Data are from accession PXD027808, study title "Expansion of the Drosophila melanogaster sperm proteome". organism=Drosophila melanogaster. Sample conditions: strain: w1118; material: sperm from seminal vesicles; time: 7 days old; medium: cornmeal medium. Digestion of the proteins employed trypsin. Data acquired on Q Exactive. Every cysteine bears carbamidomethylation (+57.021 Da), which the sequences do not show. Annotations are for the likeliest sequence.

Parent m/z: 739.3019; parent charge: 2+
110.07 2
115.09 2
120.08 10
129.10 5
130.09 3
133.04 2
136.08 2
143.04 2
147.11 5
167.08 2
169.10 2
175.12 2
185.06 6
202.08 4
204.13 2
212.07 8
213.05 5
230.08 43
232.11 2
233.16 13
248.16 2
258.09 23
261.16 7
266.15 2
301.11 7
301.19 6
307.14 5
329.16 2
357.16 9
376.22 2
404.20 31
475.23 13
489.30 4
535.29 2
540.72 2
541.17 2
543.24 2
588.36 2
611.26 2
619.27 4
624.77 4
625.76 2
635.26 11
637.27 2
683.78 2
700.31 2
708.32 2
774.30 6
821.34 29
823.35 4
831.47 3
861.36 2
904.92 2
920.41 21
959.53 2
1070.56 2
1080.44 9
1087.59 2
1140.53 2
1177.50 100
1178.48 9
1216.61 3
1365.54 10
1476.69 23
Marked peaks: 147.11 -> y1, 307.14 -> y2, 404.20 -> y3, 475.23 -> y4, 635.26 -> y5, 821.34 -> y6, 920.41 -> y7, 1080.44 -> y8, 540.72 -> y8²⁺, 1177.50 -> y9, 624.77 -> y10²⁺, 230.08 -> b2, 301.11 -> b3, 129.10 -> y1-H2O, 130.09 -> y1-NH3, 212.07 -> b2-H2O, 213.05 -> b2-NH3, 541.17 -> b5-NH3, 202.08 -> a2, 169.10 -> internal AP, 258.09 -> internal PC, 357.16 -> internal PCV, 543.24 -> internal PCVW, 774.30 -> internal PCVWCA, 133.04 -> immonium C(cam)
Putative peptide: DNAPCVWCAPCK (secure)
Modified residues: only the fixed ones
Formula: C61H92N18O19S3
Theoretical neutral mass: 1476.5948 Da
Precursor mass error: -3.8 ppm
Bond coverage: 10 of 11
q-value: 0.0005
Residues the ladder does not order: D1-N2